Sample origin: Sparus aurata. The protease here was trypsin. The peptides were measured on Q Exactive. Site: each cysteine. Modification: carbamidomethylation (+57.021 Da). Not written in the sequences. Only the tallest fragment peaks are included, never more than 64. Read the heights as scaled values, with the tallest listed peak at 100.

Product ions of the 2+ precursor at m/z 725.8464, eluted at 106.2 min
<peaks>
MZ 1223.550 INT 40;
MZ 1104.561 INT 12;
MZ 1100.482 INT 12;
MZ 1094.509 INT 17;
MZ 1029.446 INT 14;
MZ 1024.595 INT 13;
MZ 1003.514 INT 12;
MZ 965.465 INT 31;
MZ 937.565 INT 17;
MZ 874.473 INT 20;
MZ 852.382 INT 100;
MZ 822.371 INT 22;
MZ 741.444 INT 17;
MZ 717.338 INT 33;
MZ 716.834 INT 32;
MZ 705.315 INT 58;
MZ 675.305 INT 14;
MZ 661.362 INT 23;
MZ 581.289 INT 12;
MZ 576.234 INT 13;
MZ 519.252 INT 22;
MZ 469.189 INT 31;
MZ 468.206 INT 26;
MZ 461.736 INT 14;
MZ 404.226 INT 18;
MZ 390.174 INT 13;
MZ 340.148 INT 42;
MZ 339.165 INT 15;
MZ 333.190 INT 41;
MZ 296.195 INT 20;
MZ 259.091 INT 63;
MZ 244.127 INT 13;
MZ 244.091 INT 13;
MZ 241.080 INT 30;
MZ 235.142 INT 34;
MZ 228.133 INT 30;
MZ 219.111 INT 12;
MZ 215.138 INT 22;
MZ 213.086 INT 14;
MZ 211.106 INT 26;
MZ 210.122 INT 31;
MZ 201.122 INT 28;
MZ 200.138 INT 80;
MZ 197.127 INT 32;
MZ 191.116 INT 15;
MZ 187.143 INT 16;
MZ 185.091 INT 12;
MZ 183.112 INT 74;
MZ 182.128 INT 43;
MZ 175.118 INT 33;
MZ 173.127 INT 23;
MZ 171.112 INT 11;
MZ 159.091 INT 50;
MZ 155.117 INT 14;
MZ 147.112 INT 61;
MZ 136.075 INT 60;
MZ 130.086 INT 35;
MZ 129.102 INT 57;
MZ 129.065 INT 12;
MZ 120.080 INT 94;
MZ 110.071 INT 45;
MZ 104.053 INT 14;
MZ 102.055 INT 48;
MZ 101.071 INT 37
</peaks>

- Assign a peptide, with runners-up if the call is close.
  {"QVEEIFGEDAWK": "99%"}

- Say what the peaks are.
  101.071 a1 | 102.055 imm(E) | 120.080 imm(F) | 129.102 y1-18 | 130.086 y1-17 | 147.112 y1 | 159.091 imm(W) | 200.138 a2 | 210.122 b2-18 | 211.106 b2-17 | 228.133 b2 | 241.080 int. EE-18 | 259.091 int. EE | 333.190 y2 | 339.165 b3-18 | 340.148 b3-17 | 404.226 y3 | 468.206 b4-18 | 469.189 b4-17 | 519.252 y4 | 581.289 b5-18 | 705.315 y6 | 716.834 precursor-18^2 | 717.338 precursor-18^2+i | 852.382 y7 | 965.465 y8 | 1029.446 b9-18 | 1094.509 y9 | 1100.482 b10-18 | 1223.550 y10